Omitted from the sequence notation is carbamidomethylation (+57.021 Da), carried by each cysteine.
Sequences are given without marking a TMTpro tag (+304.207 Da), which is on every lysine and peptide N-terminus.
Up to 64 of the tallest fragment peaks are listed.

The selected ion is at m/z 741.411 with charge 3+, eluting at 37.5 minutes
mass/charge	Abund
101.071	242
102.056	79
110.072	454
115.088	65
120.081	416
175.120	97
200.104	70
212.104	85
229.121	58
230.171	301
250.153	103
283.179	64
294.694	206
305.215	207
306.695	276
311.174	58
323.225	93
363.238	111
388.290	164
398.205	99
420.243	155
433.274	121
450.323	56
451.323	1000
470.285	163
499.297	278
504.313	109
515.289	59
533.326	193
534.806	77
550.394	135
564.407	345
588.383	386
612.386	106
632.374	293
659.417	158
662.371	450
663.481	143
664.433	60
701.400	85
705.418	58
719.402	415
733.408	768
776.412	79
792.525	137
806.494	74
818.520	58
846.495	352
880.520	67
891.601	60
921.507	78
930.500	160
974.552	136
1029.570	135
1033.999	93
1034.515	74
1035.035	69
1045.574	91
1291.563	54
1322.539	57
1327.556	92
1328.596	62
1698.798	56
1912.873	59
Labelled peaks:
y1	451.323
y2	588.383
y2++	294.694
y3	659.417
y4	806.494
y5	921.507
b1	420.243
b2	533.326
b3	662.371
b4	733.408
b5	846.495
b6	974.552
a4	705.418
internal QA	200.104
Imm-Q	101.071
Imm-E	102.056
Imm-H	110.072
Imm-F	120.081
cleaved tag	305.215
Candidate: DLEALQAQQDFAHK
Estimated probability: 99%
Theoretical neutral mass: 2221.1988 Da | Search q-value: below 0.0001 | Protein: GRIP and coiled-coil domain-containing protein 2 (Gcc2, Q8CHG3) | Residues: 699-712 | Measured neutral mass: 2221.211 Da | Order not shown by the fragments: A7-Q9
Further peaks fit a co-eluting peptide: QAQSPGGVSSEVEVLK (3+), giving b2 504.313, y2 564.407, b3 632.374, b4 719.402, b7 930.500, b8 1029.570

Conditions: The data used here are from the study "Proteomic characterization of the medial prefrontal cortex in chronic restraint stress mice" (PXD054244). The sample is from Mus musculus. Recorded for this sample: material: medial prefrontal cortex. Proteolytic enzyme: trypsin. The data come from Orbitrap Fusion Lumos.